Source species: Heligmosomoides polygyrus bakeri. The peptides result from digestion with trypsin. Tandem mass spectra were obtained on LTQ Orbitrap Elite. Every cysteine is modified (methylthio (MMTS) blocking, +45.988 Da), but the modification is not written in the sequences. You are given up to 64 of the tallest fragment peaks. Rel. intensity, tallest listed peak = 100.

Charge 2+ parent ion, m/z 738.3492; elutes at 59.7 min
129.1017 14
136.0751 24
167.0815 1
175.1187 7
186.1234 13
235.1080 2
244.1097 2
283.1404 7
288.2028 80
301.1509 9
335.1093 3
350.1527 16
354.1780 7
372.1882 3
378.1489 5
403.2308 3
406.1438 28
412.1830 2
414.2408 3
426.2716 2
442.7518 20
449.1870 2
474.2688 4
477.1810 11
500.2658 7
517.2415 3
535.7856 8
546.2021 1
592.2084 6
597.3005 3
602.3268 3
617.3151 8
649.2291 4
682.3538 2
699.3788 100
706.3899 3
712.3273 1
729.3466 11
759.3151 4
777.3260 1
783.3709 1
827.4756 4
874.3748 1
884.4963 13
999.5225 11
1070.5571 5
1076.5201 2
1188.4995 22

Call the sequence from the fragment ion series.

Neutral mass 1474.684 Da (precursor m/z 738.3492, 2+).

Starting from water plus a proton (19.018), the y series reads from the C-terminus:
y1 175.1187: +156.1009 = R
y2 288.2028: +113.0841 = L/I
y3 403.2308: +115.0280 = D
y4 474.2688: +71.0380 = A
y5 602.3268: +128.0580 = Q
y6 699.3788: +97.0520 = P
y7 827.4756: +128.0968 = K
y8 884.4963: +57.0207 = G
y9 999.5225: +115.0262 = D
y10 1070.5571: +71.0346 = A
Between the last y ion and the whole peptide (MH+): 405.13 = unidentified residues

b ladder, read from the N-terminal end, beginning with a proton (1.007):
b 406.1438: +405.1365 = unidentified residues
b 477.1810: +71.0372 = A
b 592.2084: +115.0274 = D
b 649.2291: +57.0207 = G
b 777.3260: +128.0969 = K
b 874.3748: +97.0488 = P
b 1188.4995: +314.1247 = maybe Q + W; order not shown
The gap from the last b ion to the whole peptide (MH+, less water) is 269.18, which corresponds to maybe L/I + R; order not shown

Result: {405.1365}ADGKPQADLR, incomplete where a mass is shown. L = Leu or Ile.

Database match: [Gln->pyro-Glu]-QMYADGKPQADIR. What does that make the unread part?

The gap of 405.1365 is [Gln->pyro-Glu]-QMY, calculated 405.136.
Its calculated mass is 1474.687 Da, and the precursor gives 1474.684.

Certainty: 0.99
Assignments:
imm(Y): 136.0751
y1: 175.1187
int(GK): 186.1234
int(YA): 235.1080
y2: 288.2028
int(DGK): 301.1509
int(ADGK): 372.1882
a3: 378.1489
y3: 403.2308
b3: 406.1438
int(PQAD): 412.1830
y7(2+): 414.2408
y8(2+): 442.7518
a4: 449.1870
y4: 474.2688
b4: 477.1810
y9(2+): 500.2658
y10(2+): 535.7856
b5: 592.2084
y5: 602.3268
y11(2+): 617.3151
b6: 649.2291
y6-NH3: 682.3538
y6: 699.3788
p-H2O(2+): 729.3466
b7-H2O: 759.3151
b7: 777.3260
y7: 827.4756
b8: 874.3748
y8: 884.4963
y9: 999.5225
y10: 1070.5571
b11: 1188.4995